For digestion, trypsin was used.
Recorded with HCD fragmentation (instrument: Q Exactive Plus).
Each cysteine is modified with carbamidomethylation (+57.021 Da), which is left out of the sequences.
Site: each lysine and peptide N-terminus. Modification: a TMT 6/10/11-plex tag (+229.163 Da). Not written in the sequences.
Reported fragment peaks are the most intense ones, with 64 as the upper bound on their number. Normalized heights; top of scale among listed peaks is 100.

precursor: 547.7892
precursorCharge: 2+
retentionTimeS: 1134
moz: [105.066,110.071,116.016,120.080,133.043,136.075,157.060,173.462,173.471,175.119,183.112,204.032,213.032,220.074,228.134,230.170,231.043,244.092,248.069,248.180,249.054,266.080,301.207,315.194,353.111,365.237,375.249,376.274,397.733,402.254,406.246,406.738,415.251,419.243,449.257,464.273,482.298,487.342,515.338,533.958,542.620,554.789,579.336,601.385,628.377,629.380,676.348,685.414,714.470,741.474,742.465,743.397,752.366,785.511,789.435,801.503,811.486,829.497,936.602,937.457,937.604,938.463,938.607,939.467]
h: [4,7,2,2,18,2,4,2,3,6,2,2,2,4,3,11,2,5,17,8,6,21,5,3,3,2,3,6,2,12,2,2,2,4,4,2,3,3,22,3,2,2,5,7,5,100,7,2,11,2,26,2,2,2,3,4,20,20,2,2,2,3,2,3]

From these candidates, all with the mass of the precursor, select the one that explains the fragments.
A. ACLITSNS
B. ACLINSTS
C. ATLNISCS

The answer is C.

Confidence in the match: very high, 99%
Ion assignments:
ion	m/z
b4	629.38
b5	742.47
b3	515.34
y2	266.08
b6-H2O	811.49
b6	829.50
imm C(cam)	133.04
y2-H2O	248.07
b2	402.25
tag ion	230.17
a5	714.47
a4	601.39
b1	301.21
a6	801.50
a3	487.34
internal LN	228.13
y3	353.11